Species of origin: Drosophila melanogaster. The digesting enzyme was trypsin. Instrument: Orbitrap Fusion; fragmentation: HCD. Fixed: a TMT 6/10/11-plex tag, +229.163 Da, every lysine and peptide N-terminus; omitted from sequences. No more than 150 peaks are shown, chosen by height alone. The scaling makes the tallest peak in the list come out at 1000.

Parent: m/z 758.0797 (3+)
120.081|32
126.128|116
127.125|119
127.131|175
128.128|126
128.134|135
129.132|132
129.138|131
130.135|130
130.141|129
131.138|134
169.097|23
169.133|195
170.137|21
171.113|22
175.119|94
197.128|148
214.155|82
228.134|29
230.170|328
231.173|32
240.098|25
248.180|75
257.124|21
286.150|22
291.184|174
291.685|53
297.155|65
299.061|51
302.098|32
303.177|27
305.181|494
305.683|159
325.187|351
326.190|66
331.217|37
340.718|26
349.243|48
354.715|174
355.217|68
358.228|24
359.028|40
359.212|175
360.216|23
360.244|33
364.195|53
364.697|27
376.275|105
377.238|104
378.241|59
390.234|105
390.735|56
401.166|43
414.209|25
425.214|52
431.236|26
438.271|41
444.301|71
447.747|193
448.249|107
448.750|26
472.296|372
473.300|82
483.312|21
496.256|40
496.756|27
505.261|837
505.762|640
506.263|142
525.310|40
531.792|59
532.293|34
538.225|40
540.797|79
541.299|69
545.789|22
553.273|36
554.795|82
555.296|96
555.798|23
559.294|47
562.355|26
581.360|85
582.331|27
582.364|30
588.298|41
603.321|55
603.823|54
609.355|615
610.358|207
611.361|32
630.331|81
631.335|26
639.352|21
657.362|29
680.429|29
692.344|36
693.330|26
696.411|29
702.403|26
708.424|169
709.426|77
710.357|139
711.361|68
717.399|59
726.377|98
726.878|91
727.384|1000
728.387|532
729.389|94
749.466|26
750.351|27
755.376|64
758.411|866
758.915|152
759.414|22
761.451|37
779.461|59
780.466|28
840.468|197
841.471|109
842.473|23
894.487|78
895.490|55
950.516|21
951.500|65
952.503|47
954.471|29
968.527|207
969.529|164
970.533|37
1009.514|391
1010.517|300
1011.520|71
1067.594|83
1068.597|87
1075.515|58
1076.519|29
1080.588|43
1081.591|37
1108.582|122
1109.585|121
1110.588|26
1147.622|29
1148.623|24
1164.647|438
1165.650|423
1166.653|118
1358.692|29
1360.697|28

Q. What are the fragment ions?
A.
* 175.119 = y1 +R
* 303.177 = y2 +Q
* 431.236 = y3 +Q
* 559.294 = y4 +Q
* 630.331 = y5 +A
* 727.384 = y6 +P
* 364.195 = y6++
* 840.468 = y7 +I
* 968.527 = y8 +Q
* 1067.594 = y9 +V
* 1164.647 = y10 +P
* 555.296 = y15+++
* 359.212 = b1 +E
* 472.296 = b2 +I
* 609.355 = b3 +H
* 305.181 = b3++
* 708.424 = b4 +V
* 354.715 = b4++
* 779.461 = b5 +A
* 390.234 = b5++
* 894.487 = b6 +D
* 447.747 = b6++
* 1009.514 = b7 +D
* 505.261 = b7++
* 1108.582 = b8 +V
* 554.795 = b8++
* 603.321 = b9++ +P
* 286.150 = y2-NH3
* 414.209 = y3-NH3
* 710.357 = y6-NH3
* 951.500 = y8-NH3
* 1147.622 = y10-NH3
* 761.451 = b5-H2O
* 496.256 = b7-H2O++
* 545.789 = b8-H2O++
* 331.217 = a1
* 444.301 = a2
* 581.360 = a3
* 680.429 = a4
* 1080.588 = a8
* 169.097 = PA internal
* 169.133 = VP-CO internal
* 171.113 = VA internal
* 197.128 = VP internal
* 228.134 = VQ internal
* 257.124 = QQ internal
* 297.155 = PAQ internal
* 302.098 = ADD internal
* 325.187 = PVQ internal
* 401.166 = VADD internal
* 425.214 = PAQQ internal
* 438.271 = PVQI internal
* 553.273 = PAQQQ internal
* 230.170 = cleaved tag
* 126.128 = tag reporter
* 127.125 = tag reporter
* 127.131 = tag reporter
* 128.128 = tag reporter
* 128.134 = tag reporter
* 129.132 = tag reporter
* 129.138 = tag reporter
* 130.135 = tag reporter
* 130.141 = tag reporter
* 131.138 = tag reporter
* 170.137 = VP-CO internal isotope
* 231.173 = cleaved tag isotope
* 305.683 = b3++ isotope
* 326.190 = PVQ internal isotope
* 355.217 = b4++ isotope
* 360.216 = b1 isotope
* 364.697 = y6++ isotope
* 390.735 = b5++ isotope
* 448.249 = b6++ isotope
* 448.750 = b6++ 2nd isotope
* 473.300 = b2 isotope
* 496.756 = b7-H2O++ isotope
* 505.762 = b7++ isotope
* 506.263 = b7++ 2nd isotope
* 582.364 = a3 isotope
* 603.823 = b9++ isotope
* 610.358 = b3 isotope
* 611.361 = b3 2nd isotope
* 631.335 = y5 isotope
* 709.426 = b4 isotope
* 711.361 = y6-NH3 isotope
* 728.387 = y6 isotope
* 729.389 = y6 2nd isotope
* 780.466 = b5 isotope
* 841.471 = y7 isotope
* 842.473 = y7 2nd isotope
* 895.490 = b6 isotope
* 952.503 = y8-NH3 isotope
* 969.529 = y8 isotope
* 970.533 = y8 2nd isotope
* 1010.517 = b7 isotope
* 1011.520 = b7 2nd isotope
* 1068.597 = y9 isotope
* 1081.591 = a8 isotope
* 1109.585 = b8 isotope
* 1110.588 = b8 2nd isotope
* 1148.623 = y10-NH3 isotope
* 1165.650 = y10 isotope
* 1166.653 = y10 2nd isotope

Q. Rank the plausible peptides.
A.
1. EIHVADDVPVQIPAQQQR, 0.99